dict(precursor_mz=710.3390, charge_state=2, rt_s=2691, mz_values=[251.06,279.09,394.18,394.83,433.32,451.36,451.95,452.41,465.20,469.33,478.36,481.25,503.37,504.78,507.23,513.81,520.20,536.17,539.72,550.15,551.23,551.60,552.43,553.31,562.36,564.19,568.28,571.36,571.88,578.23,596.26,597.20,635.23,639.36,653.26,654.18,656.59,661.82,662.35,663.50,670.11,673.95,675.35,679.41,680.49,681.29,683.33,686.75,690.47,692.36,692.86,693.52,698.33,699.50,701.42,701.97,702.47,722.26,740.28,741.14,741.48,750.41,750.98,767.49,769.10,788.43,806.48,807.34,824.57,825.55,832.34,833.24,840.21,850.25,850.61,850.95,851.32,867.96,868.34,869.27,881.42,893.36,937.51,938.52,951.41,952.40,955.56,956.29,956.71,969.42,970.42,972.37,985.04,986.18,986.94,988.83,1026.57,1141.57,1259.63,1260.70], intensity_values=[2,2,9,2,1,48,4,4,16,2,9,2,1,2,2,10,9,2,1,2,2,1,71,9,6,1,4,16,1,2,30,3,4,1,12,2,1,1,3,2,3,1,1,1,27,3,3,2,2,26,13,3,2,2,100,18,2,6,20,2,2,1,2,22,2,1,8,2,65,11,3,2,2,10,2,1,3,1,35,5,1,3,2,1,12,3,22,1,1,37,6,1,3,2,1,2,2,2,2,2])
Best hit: DYDAMGSQTK(+304.21)
How sure: almost certain, 99%
Not ruled out: nothing close
PTMs: a TMTpro tag on K10 | Share of listed intensity explained: 78% | Backbone bonds with an ion: 8 of 9 | Taxon: Homo sapiens | Neutral mass: 1418.663 Da | Stretches of unproven order: D1-Y2
Annotation:
* 394.18 = b_3+
* 451.36 = y_1+
* 465.20 = b_4+
* 478.36 = y_6++
* 504.78 = y_7-H2O++
* 513.81 = y_7++
* 552.43 = y_2+
* 553.31 = y_2+ isotope
* 562.36 = y_8-H2O++
* 568.28 = a_5+
* 571.36 = y_8++
* 596.26 = b_5+
* 597.20 = b_5+ isotope
* 635.23 = b_6-H2O+
* 653.26 = b_6+
* 654.18 = b_6+ isotope
* 680.49 = y_3+
* 701.42 = precursor-H2O++
* 722.26 = b_7-H2O+
* 740.28 = b_7+
* 741.14 = b_7+ isotope
* 767.49 = y_4+
* 806.48 = y_5-H2O+
* 807.34 = y_5-H2O+ isotope
* 824.57 = y_5+
* 825.55 = y_5+ isotope
* 850.25 = b_8-H2O+
* 868.34 = b_8+
* 869.27 = b_8+ isotope
* 937.51 = y_6-H2O+
* 951.41 = b_9-H2O+
* 955.56 = y_6+
* 969.42 = b_9+
* 970.42 = b_9+ isotope
* 1026.57 = y_7+

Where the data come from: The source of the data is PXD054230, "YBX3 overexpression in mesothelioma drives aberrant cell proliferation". The sample analysed here came from Homo sapiens. Experimental condition: material: cultured cells; mixed conditions: mesothelioma patient-derived cell lines 7T, 8T, 13T and healthy primary control cells. Peptides were produced with trypsin as the protease. The peptide ions were fragmented by CID; the mass spectrometer was Orbitrap Fusion Lumos. The fragment scans are low resolution (about ±0.5 m/z).